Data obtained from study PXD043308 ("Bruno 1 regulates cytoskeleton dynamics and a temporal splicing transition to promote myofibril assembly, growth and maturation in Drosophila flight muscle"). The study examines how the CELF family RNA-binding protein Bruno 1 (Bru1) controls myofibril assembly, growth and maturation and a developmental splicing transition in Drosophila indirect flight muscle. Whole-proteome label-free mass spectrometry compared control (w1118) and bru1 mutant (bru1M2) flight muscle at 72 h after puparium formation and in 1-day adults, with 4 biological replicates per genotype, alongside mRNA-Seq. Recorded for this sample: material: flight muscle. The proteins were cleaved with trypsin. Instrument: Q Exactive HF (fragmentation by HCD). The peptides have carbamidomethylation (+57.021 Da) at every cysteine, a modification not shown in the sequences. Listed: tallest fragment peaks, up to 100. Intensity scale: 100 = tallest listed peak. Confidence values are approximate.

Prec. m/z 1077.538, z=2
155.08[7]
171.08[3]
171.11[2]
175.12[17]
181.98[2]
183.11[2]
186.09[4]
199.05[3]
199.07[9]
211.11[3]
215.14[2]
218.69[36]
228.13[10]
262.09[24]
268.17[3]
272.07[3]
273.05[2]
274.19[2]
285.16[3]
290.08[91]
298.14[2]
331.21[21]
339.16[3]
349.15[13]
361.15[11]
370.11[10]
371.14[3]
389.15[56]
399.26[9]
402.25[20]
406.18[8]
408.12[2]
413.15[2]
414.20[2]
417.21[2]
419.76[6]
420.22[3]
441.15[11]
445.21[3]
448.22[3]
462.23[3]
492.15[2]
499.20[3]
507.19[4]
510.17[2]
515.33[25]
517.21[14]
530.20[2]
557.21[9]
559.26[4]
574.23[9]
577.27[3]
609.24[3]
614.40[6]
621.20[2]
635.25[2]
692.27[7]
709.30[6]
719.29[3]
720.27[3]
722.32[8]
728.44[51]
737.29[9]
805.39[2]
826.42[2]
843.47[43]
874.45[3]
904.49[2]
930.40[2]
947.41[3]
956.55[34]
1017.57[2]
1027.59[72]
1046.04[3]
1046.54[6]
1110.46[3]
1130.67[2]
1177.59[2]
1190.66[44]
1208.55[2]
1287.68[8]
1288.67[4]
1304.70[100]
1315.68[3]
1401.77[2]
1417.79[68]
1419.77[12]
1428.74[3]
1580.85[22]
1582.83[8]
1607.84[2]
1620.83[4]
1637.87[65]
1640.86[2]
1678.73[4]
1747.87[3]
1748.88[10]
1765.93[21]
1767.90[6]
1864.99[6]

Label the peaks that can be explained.
m/z 1304.70: y12+
m/z 290.08: b2+
m/z 1027.59: y10+
m/z 1417.79: y13+
m/z 1637.87: y15+
m/z 389.15: b3+
m/z 728.44: y7+
m/z 1190.66: y11+
m/z 843.47: y8+
m/z 956.55: y9+
m/z 515.33: y5+
m/z 262.09: a2+
m/z 1580.85: y14+
m/z 331.21: y3+
m/z 1765.93: y16+
m/z 402.25: y4+
m/z 175.12: y1+
m/z 517.21: b4+
m/z 349.15: int QGY
m/z 361.15: a3+
m/z 228.13: int VQ
m/z 1748.88: y16-NH3+
m/z 574.23: b5+
m/z 737.29: b6+
m/z 557.21: b5-NH3+
m/z 1287.68: y12-NH3+
m/z 614.40: y6+
m/z 709.30: a6+
m/z 1864.99: y17+
m/z 186.09: int QG
m/z 1620.83: y15-NH3+
m/z 285.16: int VQG
m/z 719.29: b6-H2O+
m/z 448.22: int VQGY
m/z 272.07: b2-H2O+
m/z 720.27: b6-NH3+
m/z 462.23: int QGYI
m/z 499.20: b4-H2O+
m/z 947.41: b8-NH3+
m/z 1110.46: b9-NH3+
m/z 874.45: y16-H2O++
m/z 371.14: b3-H2O+
m/z 274.19: y2+

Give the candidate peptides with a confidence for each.
#1 CEVQGYINYAIDNVLAGVR - 99%

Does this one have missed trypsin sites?
Zero missed sites.

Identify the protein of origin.
Glycogen debranching enzyme (CG9485-RB, C7LAB1), residues 515 to 533 (not unique: other genes encoding it, 3).

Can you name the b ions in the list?
b2, b3, b4, b5 and b6.

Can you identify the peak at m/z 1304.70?
m/z 1304.70 represents y12+, namely the last 12 residues (NYAIDNVLAGVR), charge 1+.